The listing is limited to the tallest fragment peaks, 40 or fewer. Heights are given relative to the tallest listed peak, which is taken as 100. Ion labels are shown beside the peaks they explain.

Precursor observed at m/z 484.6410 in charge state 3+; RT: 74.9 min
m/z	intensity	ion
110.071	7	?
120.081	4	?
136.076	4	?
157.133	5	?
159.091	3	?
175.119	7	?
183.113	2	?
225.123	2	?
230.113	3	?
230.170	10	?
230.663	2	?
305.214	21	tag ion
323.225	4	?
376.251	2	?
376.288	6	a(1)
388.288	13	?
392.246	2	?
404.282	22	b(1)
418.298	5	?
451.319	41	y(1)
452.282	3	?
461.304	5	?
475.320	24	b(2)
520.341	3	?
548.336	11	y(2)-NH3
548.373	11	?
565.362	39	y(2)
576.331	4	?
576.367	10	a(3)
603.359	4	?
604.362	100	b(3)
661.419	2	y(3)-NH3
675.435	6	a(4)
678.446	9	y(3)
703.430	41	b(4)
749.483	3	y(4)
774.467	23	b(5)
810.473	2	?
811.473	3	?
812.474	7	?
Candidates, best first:
* [TMTpro]-VAEVALNK[TMTpro] (prob. 99%)
Mods: a TMTpro tag on the N-terminus and a TMTpro tag on K8 | Elemental formula: C53[13C]14H116N12[15N]4O18 | Precursor error: +0.5 ppm | Intensity explained: 76% | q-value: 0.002 | Source protein: Thialysine N-epsilon-acetyltransferase (Sat2, Q6P8J2) | Species: Mus musculus | Order not shown by the fragments: none

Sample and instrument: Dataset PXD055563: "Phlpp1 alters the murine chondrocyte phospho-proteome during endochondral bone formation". Source organism: Mus musculus. Recorded for this sample: material: chondrocytes; extract: total protein (unenriched); fraction: 09. Proteins were subjected to digestion with trypsin. MS instrument: Orbitrap Fusion Lumos.